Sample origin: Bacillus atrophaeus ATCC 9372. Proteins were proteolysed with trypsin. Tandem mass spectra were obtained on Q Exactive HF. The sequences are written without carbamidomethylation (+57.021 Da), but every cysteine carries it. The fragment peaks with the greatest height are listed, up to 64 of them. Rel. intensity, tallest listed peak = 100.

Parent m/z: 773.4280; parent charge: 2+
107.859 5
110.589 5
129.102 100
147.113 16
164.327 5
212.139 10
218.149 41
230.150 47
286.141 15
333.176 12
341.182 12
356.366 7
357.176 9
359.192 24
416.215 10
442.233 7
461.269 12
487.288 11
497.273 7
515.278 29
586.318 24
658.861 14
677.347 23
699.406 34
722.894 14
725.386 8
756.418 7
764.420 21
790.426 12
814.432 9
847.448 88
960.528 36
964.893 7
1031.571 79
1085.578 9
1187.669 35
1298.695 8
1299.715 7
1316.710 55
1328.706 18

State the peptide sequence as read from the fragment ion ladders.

The precursor at m/z 773.4280 with charge 2+ has a neutral mass of 1544.841 Da.

y series from the C-terminal end, starting value H2O + H+ (19.018):
y1 147.113: +128.095 = K
y2 218.149: +71.036 = A
y3 333.176: +115.027 = D
y4 461.269: +128.093 = K
y6 677.347: +216.078 = a mass that would fit D + T, or E + S
y7 790.426: +113.079 = L/I
y8 847.448: +57.022 = G
y9 960.528: +113.080 = L/I
y10 1031.571: +71.043 = A
y(n) 1187.669: +156.098 = a mass that would fit R, or G + V
y(n) 1316.710: +129.041 = E
Taking the last y ion from MH+ leaves 229.14 = a mass that would fit K + T

b ions, from the N-terminus, starting at a proton (1.007):
b2 230.150: +229.143 = a mass that would fit K + T
b3 359.192: +129.042 = E
b4 416.215: +57.023 = G
b5 515.278: +99.063 = V
b6 586.318: +71.040 = A
b7 699.406: +113.088 = L/I
b8 756.418: +57.012 = G
b(n) 1085.578: +329.160 = a gap that this step does not resolve
b(n) 1328.706: +243.128 = a mass that would fit D + K, or R + S
Difference between MH+ less water and the last b ion: 199.13 = a mass that would fit A + K

The steps fix [229.143 Da]EGVALGL[216.078 Da]KDAK, where a mass stands for residues that they leave open. I and L are not distinguished.

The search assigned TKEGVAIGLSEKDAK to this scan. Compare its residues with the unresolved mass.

229.143 = TK (calculated 229.143)
216.078 = SE (calculated 216.075)
The peptide's calculated mass is 1544.841 Da.

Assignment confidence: high
Peak annotations: {"y1-H2O": 129.102, "y1": 147.113, "b2-H2O": 212.139, "y2": 218.149, "b2": 230.150, "internal-EGV": 286.141, "y3": 333.176, "b3-H2O": 341.182, "internal-EGVA": 357.176, "b3": 359.192, "b4": 416.215, "y4": 461.269, "a5": 487.288, "b5-H2O": 497.273, "b5": 515.278, "b6": 586.318, "y13^2": 658.861, "y6": 677.347, "b7": 699.406, "y14^2": 722.894, "b8": 756.418, "parent-H2O^2": 764.420, "y7": 790.426, "y8": 847.448, "y9": 960.528, "y10": 1031.571, "b11": 1085.578, "y12": 1187.669, "y13-H2O": 1298.695, "y13": 1316.710, "b13": 1328.706}